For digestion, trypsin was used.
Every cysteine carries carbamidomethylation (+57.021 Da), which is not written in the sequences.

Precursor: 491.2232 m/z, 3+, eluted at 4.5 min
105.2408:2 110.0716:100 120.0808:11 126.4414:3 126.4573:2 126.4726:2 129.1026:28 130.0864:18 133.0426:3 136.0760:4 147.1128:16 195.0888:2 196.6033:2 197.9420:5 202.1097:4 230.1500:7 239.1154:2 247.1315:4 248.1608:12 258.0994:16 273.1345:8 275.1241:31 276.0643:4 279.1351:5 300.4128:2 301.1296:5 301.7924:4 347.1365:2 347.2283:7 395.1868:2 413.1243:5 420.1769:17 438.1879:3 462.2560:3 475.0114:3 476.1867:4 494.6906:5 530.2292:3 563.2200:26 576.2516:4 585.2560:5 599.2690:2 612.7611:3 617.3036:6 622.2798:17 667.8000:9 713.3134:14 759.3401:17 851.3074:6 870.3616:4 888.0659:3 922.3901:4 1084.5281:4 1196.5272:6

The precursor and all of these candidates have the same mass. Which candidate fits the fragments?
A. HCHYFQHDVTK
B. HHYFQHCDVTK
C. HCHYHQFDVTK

Choose B, HHYFQHCDVTK.

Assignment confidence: firm, 99%
What each peak is: 110.07 [H immonium] | 120.08 [F immonium] | 129.10 [y1-H2O] | 130.09 [y1-NH3] | 133.04 [C(cam) immonium] | 136.08 [Y immonium] | 147.11 [y1] | 230.15 [y2-H2O] | 247.13 [a2] | 248.16 [y2] | 273.13 [int(HY-CO)] | 275.12 [b2] | 276.06 [int(CD)] | 301.13 [int(HY)] | 347.23 [y3] | 413.12 [int(HCD)] | 420.18 [b3-H2O] | 438.19 [b3] | 462.26 [y4] | 563.22 [b8 2+] | 576.25 [int(HYFQ)] | 585.26 [b4] | 599.27 [y9 2+] | 612.76 [b9 2+] | 622.28 [y5] | 667.80 [y10 2+] | 713.31 [b5] | 759.34 [y6]